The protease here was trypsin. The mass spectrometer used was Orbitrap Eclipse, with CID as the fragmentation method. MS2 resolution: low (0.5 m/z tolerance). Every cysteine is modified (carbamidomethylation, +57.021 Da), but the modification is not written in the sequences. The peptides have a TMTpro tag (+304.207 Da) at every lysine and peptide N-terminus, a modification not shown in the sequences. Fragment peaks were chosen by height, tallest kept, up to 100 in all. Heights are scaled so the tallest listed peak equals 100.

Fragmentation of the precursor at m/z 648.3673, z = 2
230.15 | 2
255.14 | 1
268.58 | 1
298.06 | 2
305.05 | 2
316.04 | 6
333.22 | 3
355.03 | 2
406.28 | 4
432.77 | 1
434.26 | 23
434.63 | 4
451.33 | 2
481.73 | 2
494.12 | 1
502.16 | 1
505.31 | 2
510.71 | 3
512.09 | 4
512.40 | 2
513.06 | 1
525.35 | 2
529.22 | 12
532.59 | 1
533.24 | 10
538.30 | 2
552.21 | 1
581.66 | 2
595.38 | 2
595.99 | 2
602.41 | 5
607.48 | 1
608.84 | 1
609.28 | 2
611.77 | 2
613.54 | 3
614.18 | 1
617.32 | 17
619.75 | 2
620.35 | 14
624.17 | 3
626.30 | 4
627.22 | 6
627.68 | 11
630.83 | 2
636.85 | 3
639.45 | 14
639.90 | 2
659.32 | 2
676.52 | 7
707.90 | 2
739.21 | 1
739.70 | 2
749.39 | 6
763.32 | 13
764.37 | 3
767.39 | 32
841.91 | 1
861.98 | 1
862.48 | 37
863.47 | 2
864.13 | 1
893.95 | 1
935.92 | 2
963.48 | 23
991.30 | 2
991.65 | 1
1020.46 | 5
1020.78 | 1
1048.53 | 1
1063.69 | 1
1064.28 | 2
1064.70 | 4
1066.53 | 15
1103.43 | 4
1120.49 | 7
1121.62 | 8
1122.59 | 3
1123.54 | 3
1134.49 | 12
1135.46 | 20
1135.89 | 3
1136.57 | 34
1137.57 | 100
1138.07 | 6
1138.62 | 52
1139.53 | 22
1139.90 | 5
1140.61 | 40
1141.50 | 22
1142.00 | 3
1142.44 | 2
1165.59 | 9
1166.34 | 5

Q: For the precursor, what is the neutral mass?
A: Neutral mass: 1294.720 Da; formula: (m/z − 1.00728) × 2.

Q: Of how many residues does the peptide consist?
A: Residues: 9.

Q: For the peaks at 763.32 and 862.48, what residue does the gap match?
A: That is a gap of 99.16, so it matches valine (V) (residue mass 99.07).

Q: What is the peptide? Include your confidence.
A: EVSFPVGTR (0.99)

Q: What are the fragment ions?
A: y3 333.22, y5 529.22, y7 763.32, y8 862.48, b1 434.26, b2 533.24, b3 620.35, b4 767.39, b6 963.48, b7 1020.46, b8 1121.62, y3-17 316.04, y6-17 659.32, b3-18 602.41, b4-18 749.39, a1 406.28, parent-18^2+ 639.45, y7 M+1 764.37, y8 M+1 863.47, b8 M+1 1122.59